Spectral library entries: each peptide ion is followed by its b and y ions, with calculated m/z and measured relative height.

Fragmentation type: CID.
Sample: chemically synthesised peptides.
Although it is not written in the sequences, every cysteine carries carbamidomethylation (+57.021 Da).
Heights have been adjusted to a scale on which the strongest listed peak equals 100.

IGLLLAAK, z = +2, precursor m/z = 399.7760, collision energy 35
147.113 [4] [y1] | 171.113 [28] [b2] | 218.150 [9] [y2] |
284.197 [26] [b3] | 289.187 [16] [y3] | 314.723 [12] [y6^2] |
510.365 [8] [b5] | 515.355 [54] [y5] | 581.402 [5] [b6] |
628.439 [83] [y6] | 652.439 [4] [b7] | 685.461 [100] [y7]

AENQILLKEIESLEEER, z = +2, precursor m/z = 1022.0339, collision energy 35
304.162 [9] [y2] | 315.130 [2] [b3] | 433.204 [14] [y3] |
443.188 [13] [b4] | 520.293 [4] [b9^2] | 556.273 [20] [b5] |
562.247 [15] [y4] | 567.270 [2] [y9^2] | 631.317 [5] [y10^2] |
641.356 [7] [b11^2] | 669.357 [23] [b6] | 675.331 [9] [y5] |
687.859 [1] [y11^2] | 741.414 [4] [b13^2] | 744.401 [10] [y12^2] |
762.363 [65] [y6] | 782.441 [23] [b7] | 870.457 [8] [b15^2] |
891.405 [48] [y7] | 910.536 [6] [b8] | 921.994 [9] [y15^2] |
986.515 [13] [y16^2] | 1004.490 [97] [y8] | 1039.578 [16] [b9] |
1133.532 [100] [y9] | 1152.662 [33] [b10] | 1261.627 [77] [y10] |
1281.705 [19] [b11] | 1368.737 [1] [b12] | 1374.711 [46] [y11] |
1481.821 [3] [b13] | 1487.795 [33] [y12] | 1600.879 [5] [y13] |
1610.864 [3] [b14] | 1728.938 [1] [y14] | 1739.906 [3] [b15] |
1842.981 [2] [y15] | 1868.949 [1] [b16]

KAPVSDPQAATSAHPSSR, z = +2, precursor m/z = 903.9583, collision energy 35
262.151 [1] [y2] | 349.183 [1] [y3] | 396.261 [1] [b4] |
446.236 [19] [y4] | 457.228 [1] [y9^2] | 483.256 [1] [b10^2] |
483.293 [1] [b5] | 583.295 [6] [y5] | 598.320 [36] [b6] |
605.302 [8] [y12^2] | 654.332 [3] [y6] | 695.372 [1] [b7] |
741.364 [5] [y7] | 755.866 [1] [y15^2] | 804.392 [34] [y16^2] |
823.431 [2] [b8] | 839.911 [10] [y17^2] | 842.411 [8] [y8] |
894.468 [5] [b9] | 913.449 [6] [y9] | 965.505 [1] [b10] |
984.486 [4] [y10] | 1066.553 [1] [b11] | 1112.544 [1] [y11] |
1153.585 [1] [b12] | 1209.597 [100] [y12] | 1224.622 [3] [b13] |
1324.624 [4] [y13] | 1361.681 [11] [b14] | 1411.656 [7] [y14] |
1510.724 [1] [y15] | 1545.766 [1] [b16] | 1607.777 [1] [y16] |
1632.798 [1] [b17] | 1678.814 [1] [y17]

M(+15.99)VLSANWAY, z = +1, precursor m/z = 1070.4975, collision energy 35
360.195 [10] [b3] | 439.198 [2] [y3] | 447.227 [4] [b4] |
518.264 [8] [b5] | 553.241 [7] [y4] | 624.278 [4] [y5] |
632.307 [20] [b6] | 711.310 [15] [y6] | 818.387 [89] [b7] |
824.394 [27] [y7] | 889.424 [100] [b8] | 923.462 [1] [y8]

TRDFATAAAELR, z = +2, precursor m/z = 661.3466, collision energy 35
258.156 [7] [b2] | 288.203 [59] [y2] | 346.672 [1] [b6^2] |
366.206 [1] [y7^2] | 373.183 [14] [b3] | 382.190 [2] [b7^2] |
417.246 [4] [y3] | 417.709 [4] [b8^2] | 453.227 [3] [b9^2] |
475.259 [2] [y9^2] | 488.283 [4] [y4] | 517.749 [1] [b10^2] |
520.251 [2] [b4] | 559.320 [8] [y5] | 574.291 [2] [b11^2] |
591.289 [3] [b5] | 610.823 [6] [y11^2] | 630.357 [16] [y6] |
692.336 [3] [b6] | 731.405 [16] [y7] | 763.373 [5] [b7] |
802.442 [14] [y8] | 834.410 [10] [b8] | 905.448 [12] [b9] |
949.510 [31] [y9] | 1034.490 [100] [b10] | 1064.537 [34] [y10] |
1147.574 [14] [b11]